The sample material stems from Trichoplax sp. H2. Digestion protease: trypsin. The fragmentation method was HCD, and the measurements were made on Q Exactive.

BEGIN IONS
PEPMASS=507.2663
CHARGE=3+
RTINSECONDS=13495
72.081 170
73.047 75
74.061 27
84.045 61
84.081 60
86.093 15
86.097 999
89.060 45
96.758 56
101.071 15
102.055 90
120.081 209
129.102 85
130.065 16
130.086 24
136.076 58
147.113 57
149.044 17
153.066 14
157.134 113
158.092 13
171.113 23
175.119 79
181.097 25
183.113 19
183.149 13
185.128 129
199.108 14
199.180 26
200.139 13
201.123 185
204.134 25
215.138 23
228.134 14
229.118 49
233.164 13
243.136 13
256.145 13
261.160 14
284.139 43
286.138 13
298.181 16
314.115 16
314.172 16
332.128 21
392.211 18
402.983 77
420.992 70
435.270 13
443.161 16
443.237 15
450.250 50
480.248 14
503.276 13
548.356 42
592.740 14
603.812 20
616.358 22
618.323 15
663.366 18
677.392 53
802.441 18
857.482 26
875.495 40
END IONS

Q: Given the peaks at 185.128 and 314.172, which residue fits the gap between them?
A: The residue matching the gap of 129.044 is glutamate (E), residue mass 129.043.

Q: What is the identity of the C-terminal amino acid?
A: The residue is arginine (R).

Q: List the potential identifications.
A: LAEPSM[+15.9949]PTELFLR, confident

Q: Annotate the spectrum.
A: {"74.06": "imm(T)", "84.05": "imm(E-18)", "86.10": "imm(L/I)", "102.06": "imm(E)", "120.08": "imm(F)", "157.13": "a2", "158.09": "y1-17", "171.11": "int PT-28", "175.12": "y1", "181.10": "int PT-18", "185.13": "b2", "199.11": "int PT", "215.14": "int EL-28", "233.16": "int LF-28", "243.14": "int EL", "261.16": "int LF", "314.12": "int PSM[+15.9949]-18", "314.17": "b3", "332.13": "int PSM[+15.9949]", "435.27": "y3", "480.25": "b5-18", "548.36": "y4", "603.81": "y10(2+)", "677.39": "y5", "857.48": "y7-18", "875.50": "y7"}

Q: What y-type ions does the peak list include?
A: y1, y3, y4, y5, y7 and y10.

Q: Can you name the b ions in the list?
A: b2 and b3.